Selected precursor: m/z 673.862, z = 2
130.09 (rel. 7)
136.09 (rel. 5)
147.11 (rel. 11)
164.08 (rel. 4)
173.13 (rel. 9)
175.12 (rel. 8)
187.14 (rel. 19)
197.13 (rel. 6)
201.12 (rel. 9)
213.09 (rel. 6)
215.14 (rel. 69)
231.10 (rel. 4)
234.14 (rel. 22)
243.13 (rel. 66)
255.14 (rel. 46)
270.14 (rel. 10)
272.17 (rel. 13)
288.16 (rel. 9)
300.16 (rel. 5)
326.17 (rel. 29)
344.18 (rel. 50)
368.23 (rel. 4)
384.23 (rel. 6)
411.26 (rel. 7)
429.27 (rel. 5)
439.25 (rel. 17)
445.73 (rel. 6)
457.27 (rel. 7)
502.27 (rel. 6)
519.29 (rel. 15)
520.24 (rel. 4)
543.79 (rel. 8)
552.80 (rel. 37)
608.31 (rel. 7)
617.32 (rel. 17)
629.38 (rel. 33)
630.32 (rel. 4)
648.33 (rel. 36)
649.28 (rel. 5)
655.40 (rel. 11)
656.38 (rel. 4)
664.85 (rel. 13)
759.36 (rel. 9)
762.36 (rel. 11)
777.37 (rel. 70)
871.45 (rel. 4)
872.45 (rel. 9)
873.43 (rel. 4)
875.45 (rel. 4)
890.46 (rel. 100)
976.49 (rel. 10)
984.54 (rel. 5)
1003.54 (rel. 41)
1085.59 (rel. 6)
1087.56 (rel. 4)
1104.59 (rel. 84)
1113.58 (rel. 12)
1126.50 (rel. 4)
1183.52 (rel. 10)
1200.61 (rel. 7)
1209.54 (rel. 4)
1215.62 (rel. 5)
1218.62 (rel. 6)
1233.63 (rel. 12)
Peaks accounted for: y1 +K = 147.11, y2 +S = 234.14, y4 +RE = 519.29, y5 +E = 648.33, y6 +E = 777.37, y7 +L = 890.46, y7 2+ = 445.73, y8 +L = 1003.54, y8 2+ = 502.27, y9 +T = 1104.59, y9 2+ = 552.80, y10 +E = 1233.63, y10 2+ = 617.32, b2 +LE = 243.13, b3 +T = 344.18, b4 +L = 457.27, b8 = 984.54, b9 +E = 1113.58, b10 +S = 1200.61, y1-NH3 = 130.09, y5-H2O = 630.32, y6-H2O = 759.36, y7-H2O = 872.45, y7-NH3 = 873.43, y9-NH3 = 1087.56, y9-H2O 2+ = 543.79, y10-H2O = 1215.62, y10-H2O 2+ = 608.31, b3-H2O = 326.17, b4-H2O = 439.25, a2 = 215.14, a4 = 429.27, a9 = 1085.59, precursor-H2O 2+ = 664.85, internal ET-H2O = 213.09, internal ET = 231.10
Interpretation: LETLLEERESK (99%)
PTMs: none | Elemental formula: C57H99N15O22 | Monoisotopic mass: 1345.7089 Da | From protein: Glutamate receptor ionotropic, NMDA 1 (Grin1, P35438) | Location: 180-190 | Species: Mus musculus | Residues whose order the peaks leave open: none

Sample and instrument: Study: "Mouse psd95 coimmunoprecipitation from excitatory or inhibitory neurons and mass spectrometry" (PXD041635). Sample: Mus musculus. The sample: genotype: PSD95-GFP knock-in, Cre in CaMKII excitatory neurons; neuron type: excitatory; extract: GFP nanobody pull-down of PSD95 complexes. Proteins were cut into peptides with trypsin. Fragment spectra were generated by HCD and measured on LTQ.